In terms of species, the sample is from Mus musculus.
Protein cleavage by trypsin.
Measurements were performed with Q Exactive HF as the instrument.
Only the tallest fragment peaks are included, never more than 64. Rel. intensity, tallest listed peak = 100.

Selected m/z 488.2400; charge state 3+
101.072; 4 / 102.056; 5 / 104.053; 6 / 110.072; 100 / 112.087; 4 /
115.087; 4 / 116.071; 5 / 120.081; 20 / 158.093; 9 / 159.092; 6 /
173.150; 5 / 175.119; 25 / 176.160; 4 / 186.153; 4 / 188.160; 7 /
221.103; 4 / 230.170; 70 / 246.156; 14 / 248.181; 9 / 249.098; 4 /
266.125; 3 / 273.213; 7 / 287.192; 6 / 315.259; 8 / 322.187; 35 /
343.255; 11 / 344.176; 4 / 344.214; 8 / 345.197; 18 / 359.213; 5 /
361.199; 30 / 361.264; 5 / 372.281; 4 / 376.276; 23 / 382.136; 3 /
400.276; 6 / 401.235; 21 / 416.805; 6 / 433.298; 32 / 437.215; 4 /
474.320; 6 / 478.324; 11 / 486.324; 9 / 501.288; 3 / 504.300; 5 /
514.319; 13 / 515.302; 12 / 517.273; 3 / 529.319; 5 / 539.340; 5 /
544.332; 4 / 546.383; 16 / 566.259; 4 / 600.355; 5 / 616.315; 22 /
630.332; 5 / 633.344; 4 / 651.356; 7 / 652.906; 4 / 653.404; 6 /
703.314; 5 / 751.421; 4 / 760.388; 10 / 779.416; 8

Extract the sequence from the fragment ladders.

The precursor, m/z 488.2400 with charge state 3+, has neutral mass 1461.698 Da.

y series, read from the C-terminus, starting from water plus a proton (19.018):
y1 175.119: +156.101 = R
y2 322.187: +147.068 = F
y3 437.215: +115.028 = D
y4 566.259: +129.044 = E
y5 703.314: +137.055 = H
Beyond the last y ion, up to the whole peptide (MH+): 759.39 = a gap, left open

b ladder as read from the N-terminus, with a proton (1.007) as the base:
b1 344.214: +343.207 = N with the terminal +229.16
b2 401.235: +57.021 = G
b3 514.319: +113.084 = L/I
b5 760.388: +246.069 = a gap (could be D + M, in either order)

So far the sequence reads [TMT6plex]-NGL<gap 246.069>HEDFR, with masses in place of the unread parts. Any L could be I.

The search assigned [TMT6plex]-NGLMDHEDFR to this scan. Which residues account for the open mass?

- MD: calculated 246.067, observed 246.069
The whole peptide comes to 1461.687 Da, against 1461.698 measured.

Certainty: 0.99
Peak assignments: imm. E (102.056); imm. M (104.053); imm. H (110.072); imm. R-NH3 (112.087); imm. F (120.081); y_1-NH3 (158.093); y_1 (175.119); cleaved tag (230.170); y_2 (322.187); b_1 (344.214); int. DHE (382.136); b_2 (401.235); y_3 (437.215); a_3 (486.324); b_3 (514.319); y_4 (566.259); y_5 (703.314); b_5 (760.388)